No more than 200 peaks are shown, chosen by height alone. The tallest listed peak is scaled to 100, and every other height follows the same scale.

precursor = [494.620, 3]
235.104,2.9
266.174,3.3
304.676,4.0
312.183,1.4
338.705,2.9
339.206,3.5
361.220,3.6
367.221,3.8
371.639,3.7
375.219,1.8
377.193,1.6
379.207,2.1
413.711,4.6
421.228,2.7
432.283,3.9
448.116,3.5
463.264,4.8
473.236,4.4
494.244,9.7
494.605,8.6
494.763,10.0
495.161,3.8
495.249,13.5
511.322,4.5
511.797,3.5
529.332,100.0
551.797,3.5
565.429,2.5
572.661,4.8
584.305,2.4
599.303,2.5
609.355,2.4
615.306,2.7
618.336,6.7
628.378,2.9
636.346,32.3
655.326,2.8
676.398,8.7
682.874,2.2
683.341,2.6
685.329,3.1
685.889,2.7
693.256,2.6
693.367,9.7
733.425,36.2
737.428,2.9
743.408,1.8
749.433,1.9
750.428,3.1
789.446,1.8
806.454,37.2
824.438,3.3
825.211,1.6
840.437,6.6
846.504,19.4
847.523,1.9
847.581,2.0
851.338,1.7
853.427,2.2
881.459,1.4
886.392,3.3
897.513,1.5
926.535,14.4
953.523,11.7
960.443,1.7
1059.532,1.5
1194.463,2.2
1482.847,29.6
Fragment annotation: 432.283 is y(3), 529.332 is y(4), 676.398 is y(5), 338.705 is y(5)++, 733.425 is y(6), 367.221 is y(6)++, 846.504 is y(7), 379.207 is b(3), 636.346 is b(6), 749.433 is b(7), 375.219 is b(7)++, 806.454 is b(8), 953.523 is b(9), 511.322 is y(4)-H2O, 618.336 is b(6)-H2O
Best candidate: LQHGSILGFPK[hydroxyisobutyryl]AK 85%; LQHGSILGFPKAK[hydroxyisobutyryl] 5%
These differ only in where the modification sits.
Modifications: hydroxyisobutyrylation on K11 | Calculated monoisotopic mass: 1480.8402 Da | Explained intensity: 55% | Backbone bonds with an ion: 6 of 12 | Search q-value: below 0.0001 | From protein: Glutamate dehydrogenase 1, mitochondrial (Glud1, P26443) | Protein positions: 353-365 | Precursor neutral mass: 1480.838 Da

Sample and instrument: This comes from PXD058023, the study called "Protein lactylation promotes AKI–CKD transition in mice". Sample from Mus musculus. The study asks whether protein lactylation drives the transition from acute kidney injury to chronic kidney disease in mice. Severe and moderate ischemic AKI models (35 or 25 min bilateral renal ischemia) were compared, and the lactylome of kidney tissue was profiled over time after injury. The sample: material: kidney. The proteins had been digested by trypsin. For these measurements the instrument was timsTOF Pro. Fragment m/z values are singly charged equivalents where a charge could be assigned, and as recorded otherwise.